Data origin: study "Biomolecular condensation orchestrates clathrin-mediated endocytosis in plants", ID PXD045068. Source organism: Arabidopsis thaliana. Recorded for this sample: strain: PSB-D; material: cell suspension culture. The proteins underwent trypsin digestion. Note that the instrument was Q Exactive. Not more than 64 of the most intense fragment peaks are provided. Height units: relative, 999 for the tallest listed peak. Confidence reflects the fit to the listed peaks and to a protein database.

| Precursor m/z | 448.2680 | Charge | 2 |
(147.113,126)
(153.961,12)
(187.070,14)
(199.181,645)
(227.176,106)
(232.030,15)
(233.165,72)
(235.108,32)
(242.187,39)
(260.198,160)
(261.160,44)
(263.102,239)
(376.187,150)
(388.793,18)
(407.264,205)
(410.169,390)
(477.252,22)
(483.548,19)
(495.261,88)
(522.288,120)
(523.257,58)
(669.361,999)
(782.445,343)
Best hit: IIFDFLK - almost certain
Modified residues: none
Molecular formula: C46H70N8O10
Precursor mass error: -0.0 ppm
Measured neutral mass: 894.521 Da
Order not fixed by the main ion series: none
Fragment ions: 147.11 is y1+, 260.20 is y2+, 407.26 is y3+, 522.29 is y4+, 669.36 is y5+, 782.45 is y6+, 227.18 is b2+, 242.19 is y2-H2O+, 199.18 is a2+, 233.17 is int(IF-CO), 235.11 is int(FD-CO), 261.16 is int(IF), 263.10 is int(FD), 376.19 is int(IFD), 410.17 is int(FDF), 523.26 is int(IFDF)